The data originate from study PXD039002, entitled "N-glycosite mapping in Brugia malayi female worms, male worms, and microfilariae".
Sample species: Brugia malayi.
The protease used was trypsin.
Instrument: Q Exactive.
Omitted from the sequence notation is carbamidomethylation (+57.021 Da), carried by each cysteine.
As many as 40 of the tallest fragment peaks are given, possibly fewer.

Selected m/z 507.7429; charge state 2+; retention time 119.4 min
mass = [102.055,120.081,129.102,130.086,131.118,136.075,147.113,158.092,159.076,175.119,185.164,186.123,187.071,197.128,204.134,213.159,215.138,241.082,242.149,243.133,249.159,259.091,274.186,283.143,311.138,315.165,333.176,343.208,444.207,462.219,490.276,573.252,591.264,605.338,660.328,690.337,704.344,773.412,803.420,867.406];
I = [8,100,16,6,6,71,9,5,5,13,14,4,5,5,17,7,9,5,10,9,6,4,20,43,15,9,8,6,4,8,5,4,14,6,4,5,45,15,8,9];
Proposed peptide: FYLEEEGK
Estimated confidence: confident, 99%
Could also be: none found
Modifications: none | Formula: C47H67N9O16 | Precursor error: +0.7 ppm | Backbone bonds with an ion: 7 of 7 | Taxon: Brugia malayi
Peak annotations: Imm-E = 102.055; Imm-F = 120.081; y(1)-H2O = 129.102; y(1)-NH3 = 130.086; Imm-Y = 136.075; y(1) = 147.113; internal EG-CO = 159.076; y(2)-H2O = 186.123; internal EG = 187.071; y(2) = 204.134; internal LE-CO = 215.138; internal EE-H2O = 241.082; internal LE = 243.133; internal EE = 259.091; a(2) = 283.143; b(2) = 311.138; y(3)-H2O = 315.165; y(3) = 333.176; y(4)-H2O = 444.207; y(4) = 462.219; y(5)-H2O = 573.252; y(5) = 591.264; y(6) = 704.344; y(7) = 867.406